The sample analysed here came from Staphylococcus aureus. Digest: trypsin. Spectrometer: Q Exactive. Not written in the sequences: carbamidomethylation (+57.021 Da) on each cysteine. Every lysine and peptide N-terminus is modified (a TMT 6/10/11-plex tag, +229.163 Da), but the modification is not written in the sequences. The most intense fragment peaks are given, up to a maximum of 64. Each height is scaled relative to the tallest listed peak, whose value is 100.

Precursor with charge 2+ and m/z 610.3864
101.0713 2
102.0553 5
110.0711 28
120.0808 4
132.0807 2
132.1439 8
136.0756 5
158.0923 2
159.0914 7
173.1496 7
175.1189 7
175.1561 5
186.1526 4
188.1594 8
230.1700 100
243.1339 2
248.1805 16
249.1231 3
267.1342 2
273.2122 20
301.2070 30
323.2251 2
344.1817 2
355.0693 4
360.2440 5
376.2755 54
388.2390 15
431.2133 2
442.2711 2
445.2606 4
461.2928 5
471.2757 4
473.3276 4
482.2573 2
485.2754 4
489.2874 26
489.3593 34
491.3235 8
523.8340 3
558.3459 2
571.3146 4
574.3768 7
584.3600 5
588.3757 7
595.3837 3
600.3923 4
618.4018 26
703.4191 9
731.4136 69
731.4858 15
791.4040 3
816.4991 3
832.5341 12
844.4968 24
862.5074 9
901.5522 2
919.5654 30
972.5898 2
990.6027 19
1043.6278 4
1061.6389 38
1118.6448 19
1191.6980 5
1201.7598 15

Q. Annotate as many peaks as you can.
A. {"imm(E)": 102.0553, "whole tag": 230.1700, "internal-LE": 243.1339, "a(1)": 273.2122, "b(1)": 301.2070, "internal-TLE": 344.1817, "a(2)": 360.2440, "y(1)": 376.2755, "b(2)": 388.2390, "internal-STLE": 431.2133, "a(3)": 461.2928, "b(3)-H2O": 471.2757, "b(3)": 489.2874, "y(2)": 489.3593, "b(4)-H2O": 584.3600, "y(3)-H2O": 600.3923, "y(3)": 618.4018, "a(5)": 703.4191, "b(5)": 731.4136, "y(4)": 731.4858, "a(6)": 816.4991, "y(5)": 832.5341, "b(6)": 844.4968, "y(6)-H2O": 901.5522, "y(6)": 919.5654}

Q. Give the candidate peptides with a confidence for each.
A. ASTLEIK, high, 99%